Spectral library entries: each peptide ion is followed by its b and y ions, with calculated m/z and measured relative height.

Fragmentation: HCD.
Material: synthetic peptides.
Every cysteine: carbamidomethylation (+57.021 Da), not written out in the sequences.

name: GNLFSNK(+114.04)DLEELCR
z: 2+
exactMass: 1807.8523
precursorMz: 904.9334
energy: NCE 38
peaks:
- [172.072, 1000, "b2"]
- [175.119, 290, "y1"]
- [285.156, 400, "b3"]
- [335.150, 210, "y2"]
- [448.234, 290, "y3"]
- [577.276, 370, "y4"]
- [706.319, 390, "y5"]
- [819.403, 730, "y6"]
- [934.430, 830, "y7"]
- [1176.568, 270, "y8"]
- [1290.611, 260, "y9"]
- [1377.643, 620, "y10"]
- [1524.711, 200, "y11"]

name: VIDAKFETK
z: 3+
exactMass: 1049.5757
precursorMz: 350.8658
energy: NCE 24
peaks:
- [147.113, 120, "y1"]
- [213.160, 100, "b2"]
- [248.160, 260, "y2"]
- [326.687, 110, "y5++"]
- [328.187, 40, "b3"]
- [362.205, 460, "y6++"]
- [377.203, 40, "y3"]
- [419.719, 1000, "y7++"]
- [476.261, 800, "y8++"]
- [524.271, 290, "y4"]
- [652.366, 160, "y5"]
- [723.404, 170, "y6"]
- [838.430, 180, "y7"]

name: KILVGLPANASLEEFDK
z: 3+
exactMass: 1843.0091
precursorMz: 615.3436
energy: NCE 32
peaks:
- [147.113, 90, "y1"]
- [242.186, 30, "b2"]
- [262.140, 140, "y2"]
- [312.726, 10, "b6++"]
- [355.270, 140, "b3"]
- [361.252, 60, "b7++"]
- [390.692, 30, "y6++"]
- [409.208, 220, "y3"]
- [434.208, 10, "y7++"]
- [453.792, 20, "b9++"]
- [454.339, 140, "b4"]
- [489.311, 80, "b10++"]
- [511.360, 190, "b5"]
- [538.251, 220, "y4"]
- [610.793, 220, "y11++"]
- [624.444, 1000, "b6"]
- [667.293, 420, "y5"]
- [721.497, 10, "b7"]
- [780.377, 360, "y6"]
- [792.534, 220, "b8"]
- [867.409, 580, "y7"]
- [906.577, 120, "b9"]
- [938.447, 210, "y8"]
- [977.614, 20, "b10"]
- [1052.490, 210, "y9"]
- [1064.646, 30, "b11"]
- [1123.527, 90, "y10"]
- [1220.579, 40, "y11"]

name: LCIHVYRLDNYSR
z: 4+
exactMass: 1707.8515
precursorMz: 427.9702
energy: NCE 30
peaks:
- [175.119, 90, "y1"]
- [262.151, 50, "y2"]
- [262.636, 10, "b4++"]
- [274.122, 80, "b2"]
- [425.214, 30, "y3"]
- [441.558, 700, "y10+++"]
- [462.238, 40, "y7++"]
- [479.253, 90, "y11+++"]
- [524.265, 20, "b4"]
- [532.596, 630, "y12+++"]
- [539.257, 170, "y4"]
- [543.770, 460, "y8++"]
- [585.808, 20, "b9++"]
- [593.304, 710, "y9++"]
- [642.830, 10, "b10++"]
- [654.284, 40, "y5"]
- [661.834, 1000, "y10++"]
- [718.376, 40, "y11++"]
- [767.368, 30, "y6"]

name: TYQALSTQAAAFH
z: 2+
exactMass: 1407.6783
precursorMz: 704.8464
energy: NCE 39
peaks:
- [156.077, 1000, "y1"]
- [265.118, 260, "b2"]
- [303.145, 490, "y2"]
- [374.182, 250, "y3"]
- [393.177, 240, "b3"]
- [445.219, 170, "y4"]
- [464.214, 100, "b4"]
- [516.257, 120, "y5"]
- [644.315, 20, "y6"]
- [745.363, 40, "y7"]
- [832.395, 70, "y8"]
- [945.479, 30, "y9"]
- [1016.516, 30, "y10"]

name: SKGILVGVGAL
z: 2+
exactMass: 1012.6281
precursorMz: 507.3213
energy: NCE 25
peaks:
- [132.102, 1000, "y1"]
- [203.139, 320, "y2"]
- [216.134, 120, "b2"]
- [260.160, 410, "y3"]
- [273.156, 20, "b3"]
- [328.211, 30, "b7++"]
- [359.229, 80, "y4"]
- [377.745, 60, "b8++"]
- [386.240, 290, "b4"]
- [406.255, 250, "b9++"]
- [416.250, 630, "y5"]
- [441.774, 190, "b10++"]
- [499.324, 270, "b5"]
- [515.319, 290, "y6"]
- [598.392, 860, "b6"]
- [628.403, 270, "y7"]
- [655.414, 200, "b7"]
- [754.482, 670, "b8"]
- [798.508, 50, "y9"]
- [811.504, 650, "b9"]
- [882.541, 950, "b10"]

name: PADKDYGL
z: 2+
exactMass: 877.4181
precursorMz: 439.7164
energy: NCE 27
peaks:
- [132.102, 179, "y1"]
- [169.097, 209, "b2"]
- [189.123, 179, "y2"]
- [284.124, 60, "b3"]
- [345.658, 104, "b6++"]
- [352.187, 45, "y3"]
- [374.169, 104, "b7++"]
- [527.246, 104, "b5"]
- [595.309, 90, "y5"]
- [690.309, 119, "b6"]
- [710.336, 612, "y6"]
- [747.331, 194, "b7"]
- [781.373, 1000, "y7"]

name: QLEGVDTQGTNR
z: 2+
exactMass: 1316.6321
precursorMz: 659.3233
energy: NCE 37
peaks:
- [175.119, 210, "y1"]
- [242.150, 140, "b2"]
- [289.162, 80, "y2"]
- [371.193, 90, "b3"]
- [390.210, 60, "y3"]
- [428.214, 20, "b4"]
- [447.231, 360, "y4"]
- [575.290, 220, "y5"]
- [676.337, 960, "y6"]
- [791.364, 1000, "y7"]
- [890.433, 140, "y8"]
- [947.454, 770, "y9"]
- [1076.497, 820, "y10"]
- [1189.581, 100, "y11"]